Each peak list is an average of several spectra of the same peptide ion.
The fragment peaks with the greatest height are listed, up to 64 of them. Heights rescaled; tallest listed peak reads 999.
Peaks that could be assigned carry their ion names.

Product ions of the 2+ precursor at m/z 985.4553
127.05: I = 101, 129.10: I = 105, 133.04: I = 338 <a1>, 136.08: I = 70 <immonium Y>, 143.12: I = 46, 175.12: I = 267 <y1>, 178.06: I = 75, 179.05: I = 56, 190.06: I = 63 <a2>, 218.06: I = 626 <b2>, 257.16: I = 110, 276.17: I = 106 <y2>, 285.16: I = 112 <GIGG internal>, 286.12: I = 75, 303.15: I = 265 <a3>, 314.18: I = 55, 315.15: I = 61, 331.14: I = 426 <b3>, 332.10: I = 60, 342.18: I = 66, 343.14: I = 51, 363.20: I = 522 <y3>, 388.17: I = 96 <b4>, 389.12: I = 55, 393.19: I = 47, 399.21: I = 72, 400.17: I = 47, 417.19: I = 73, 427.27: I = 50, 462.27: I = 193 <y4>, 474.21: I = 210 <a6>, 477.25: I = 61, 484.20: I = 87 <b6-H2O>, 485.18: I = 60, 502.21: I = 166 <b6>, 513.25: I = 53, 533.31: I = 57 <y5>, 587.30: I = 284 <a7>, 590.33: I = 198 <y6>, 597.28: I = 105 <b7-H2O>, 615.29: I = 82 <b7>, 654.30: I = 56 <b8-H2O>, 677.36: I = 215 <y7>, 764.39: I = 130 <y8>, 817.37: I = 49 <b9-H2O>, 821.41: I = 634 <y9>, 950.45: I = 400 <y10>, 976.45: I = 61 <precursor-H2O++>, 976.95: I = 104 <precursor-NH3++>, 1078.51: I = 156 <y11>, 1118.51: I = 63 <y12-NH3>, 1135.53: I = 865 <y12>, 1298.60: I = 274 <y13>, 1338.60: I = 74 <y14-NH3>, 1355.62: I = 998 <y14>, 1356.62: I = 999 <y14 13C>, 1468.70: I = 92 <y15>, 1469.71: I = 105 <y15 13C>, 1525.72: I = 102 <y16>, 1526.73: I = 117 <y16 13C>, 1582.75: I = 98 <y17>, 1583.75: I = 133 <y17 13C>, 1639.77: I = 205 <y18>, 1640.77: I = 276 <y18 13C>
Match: C(cam)GIGGGIGYGQEGSSGAVSTR [99%]
Elemental formula: C79H128N26O31S
Theoretical neutral mass: 1968.8960 Da
Order not shown by the fragments: C1-G2

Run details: The analysed material came from Homo sapiens. Note that fragmentation was by HCD.